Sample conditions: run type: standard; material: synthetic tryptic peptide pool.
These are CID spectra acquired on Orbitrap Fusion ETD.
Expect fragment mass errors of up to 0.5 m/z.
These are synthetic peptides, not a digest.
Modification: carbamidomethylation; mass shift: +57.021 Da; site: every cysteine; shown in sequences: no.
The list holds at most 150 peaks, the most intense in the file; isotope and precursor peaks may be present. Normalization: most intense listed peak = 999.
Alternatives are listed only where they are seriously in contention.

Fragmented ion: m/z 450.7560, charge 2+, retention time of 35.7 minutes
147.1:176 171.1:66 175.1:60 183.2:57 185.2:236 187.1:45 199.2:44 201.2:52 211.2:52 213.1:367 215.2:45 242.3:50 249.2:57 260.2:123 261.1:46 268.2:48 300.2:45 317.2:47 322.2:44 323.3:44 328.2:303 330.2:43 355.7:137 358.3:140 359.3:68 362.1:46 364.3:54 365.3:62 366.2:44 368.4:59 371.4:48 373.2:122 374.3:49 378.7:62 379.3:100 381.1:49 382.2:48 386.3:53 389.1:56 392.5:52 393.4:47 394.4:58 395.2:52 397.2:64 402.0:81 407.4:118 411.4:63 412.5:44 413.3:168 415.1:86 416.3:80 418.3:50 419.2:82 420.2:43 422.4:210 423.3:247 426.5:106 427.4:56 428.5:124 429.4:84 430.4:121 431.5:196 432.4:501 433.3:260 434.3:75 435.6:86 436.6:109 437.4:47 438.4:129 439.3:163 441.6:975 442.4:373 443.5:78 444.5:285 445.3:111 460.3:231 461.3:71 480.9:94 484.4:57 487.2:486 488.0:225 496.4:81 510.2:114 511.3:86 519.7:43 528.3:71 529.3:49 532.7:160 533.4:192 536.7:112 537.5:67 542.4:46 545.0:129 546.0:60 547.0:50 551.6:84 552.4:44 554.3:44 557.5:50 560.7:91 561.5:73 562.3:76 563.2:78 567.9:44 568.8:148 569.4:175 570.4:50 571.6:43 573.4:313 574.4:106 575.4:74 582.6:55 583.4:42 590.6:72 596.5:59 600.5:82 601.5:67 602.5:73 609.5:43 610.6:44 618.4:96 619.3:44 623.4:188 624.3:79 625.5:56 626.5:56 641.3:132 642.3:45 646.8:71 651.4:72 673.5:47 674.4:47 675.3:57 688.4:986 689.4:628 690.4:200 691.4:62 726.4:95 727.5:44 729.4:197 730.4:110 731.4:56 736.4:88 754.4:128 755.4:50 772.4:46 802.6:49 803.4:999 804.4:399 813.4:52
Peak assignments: 147.1 y1, 185.2 a2, 213.1 b2, 260.2 y2, 328.2 b3, 373.2 y3, 441.6 p-H2O^2+, 460.3 y4, 461.3 y4 isotope, 510.2 b5-H2O, 528.3 b5, 573.4 y5, 574.4 y5 isotope, 623.4 b6-H2O, 624.3 b6-H2O isotope, 641.3 b6, 642.3 b6 isotope, 688.4 y6, 736.4 b7-H2O, 754.4 b7, 755.4 b7 isotope, 803.4 y7, 804.4 y7 isotope
Potential peptides:
1. PDDLSLLK 0.99
Chemical formula: C40H69N9O14; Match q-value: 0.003; Termini: one end was not made by the enzyme; Stretches of unproven order: none